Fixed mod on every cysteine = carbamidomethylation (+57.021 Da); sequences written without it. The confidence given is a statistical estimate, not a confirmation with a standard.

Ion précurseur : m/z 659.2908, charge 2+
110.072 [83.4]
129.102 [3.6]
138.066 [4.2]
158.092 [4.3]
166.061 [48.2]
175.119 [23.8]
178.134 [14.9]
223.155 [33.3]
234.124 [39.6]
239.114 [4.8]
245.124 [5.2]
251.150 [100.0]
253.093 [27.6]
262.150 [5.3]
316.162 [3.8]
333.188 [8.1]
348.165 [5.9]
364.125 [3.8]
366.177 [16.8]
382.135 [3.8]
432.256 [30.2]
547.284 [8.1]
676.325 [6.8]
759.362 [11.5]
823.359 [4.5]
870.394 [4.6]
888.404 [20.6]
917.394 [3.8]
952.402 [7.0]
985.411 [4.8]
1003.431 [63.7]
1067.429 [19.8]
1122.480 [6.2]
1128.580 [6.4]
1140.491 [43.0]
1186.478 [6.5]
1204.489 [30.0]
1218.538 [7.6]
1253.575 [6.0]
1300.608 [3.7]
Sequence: LHDEM[Oxidation]EDVASR, secure
Mods: oxidation on M5; Theoretical neutral mass: 1316.5667 Da; Mass error: +0.3 ppm; Bond coverage: 10 of 10; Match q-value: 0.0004; Residues the ladder does not order: none
Marked peaks:
| m/z | ion |
|---|---|
| 110.072 | imm. H |
| 158.092 | y1-NH3 |
| 175.119 | y1 |
| 223.155 | a2 |
| 245.124 | y2-NH3 |
| 251.150 | b2 |
| 253.093 | int(HD) |
| 262.150 | y2 |
| 316.162 | y3-NH3 |
| 333.188 | y3 |
| 348.165 | b3-H2O |
| 364.125 | int(HDE-H2O) |
| 366.177 | b3 |
| 382.135 | int(HDE) |
| 432.256 | y4 |
| 547.284 | y5 |
| 676.325 | y6 |
| 759.362 | y7-CH4SO |
| 823.359 | y7 |
| 888.404 | y8-CH4SO |
| 952.402 | y8 |
| 1003.431 | y9-CH4SO |
| 1067.429 | y9 |
| 1140.491 | y10-CH4SO |
| 1186.478 | y10-H2O |
| 1204.489 | y10 |

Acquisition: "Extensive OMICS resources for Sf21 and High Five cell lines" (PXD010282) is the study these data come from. Organisms in this study: Spodoptera frugiperda and Trichoplusia ni. Protease for the digest: trypsin. Where isotope peaks gave a fragment's charge, it was converted to its singly charged m/z.